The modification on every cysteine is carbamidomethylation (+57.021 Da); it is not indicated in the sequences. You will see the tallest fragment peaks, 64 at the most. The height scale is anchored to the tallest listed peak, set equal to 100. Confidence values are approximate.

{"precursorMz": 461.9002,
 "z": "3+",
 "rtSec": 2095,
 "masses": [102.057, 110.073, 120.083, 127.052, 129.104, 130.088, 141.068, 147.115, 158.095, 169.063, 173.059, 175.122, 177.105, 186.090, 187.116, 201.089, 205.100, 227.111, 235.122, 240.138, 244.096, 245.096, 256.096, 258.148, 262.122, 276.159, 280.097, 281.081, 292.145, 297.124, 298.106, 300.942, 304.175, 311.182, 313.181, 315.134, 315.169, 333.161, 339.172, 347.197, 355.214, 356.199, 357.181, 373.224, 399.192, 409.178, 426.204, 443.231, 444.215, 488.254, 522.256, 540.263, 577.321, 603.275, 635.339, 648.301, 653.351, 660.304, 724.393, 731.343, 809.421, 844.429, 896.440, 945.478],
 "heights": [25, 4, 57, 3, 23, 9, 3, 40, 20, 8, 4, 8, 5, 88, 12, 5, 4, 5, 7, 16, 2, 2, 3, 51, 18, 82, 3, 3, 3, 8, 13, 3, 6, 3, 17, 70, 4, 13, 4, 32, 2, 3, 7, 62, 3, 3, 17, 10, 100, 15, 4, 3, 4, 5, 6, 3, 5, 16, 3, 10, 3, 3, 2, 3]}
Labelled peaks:
- 110.073: imm(H)
- 120.083: imm(F)
- 158.095: y1-NH3
- 175.122: y1
- 177.105: a2
- 187.116: y3^2
- 205.100: b2
- 244.096: int. AGD
- 292.145: int. GPH
- 355.214: y3-H2O
- 356.199: y3-NH3
- 357.181: int. LAGD
- 373.224: y3
- 488.254: y4
- 522.256: b5-H2O
- 540.263: b5
- 577.321: int. PHTLAG
- 635.339: b6-H2O
- 653.351: b6
- 660.304: y6
- 724.393: b7
- 731.343: y7
- 844.429: y8
- 896.440: b9
- 945.478: y9
Potential peptides:
* FGPHTLAGDDPTR | confident
Formula: C60H90N18O20; Matched intensity: 27%; Bonds covered: 8 of 12; Protein: Pyruvate dehydrogenase E1 component subunit alpha (pdhA, A0A1D2LH44); Location: 271-283; Observed mass: 1382.679 Da

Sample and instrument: Peptides were produced with trypsin as the protease. Spectra were recorded on Q Exactive HF-X using HCD fragmentation.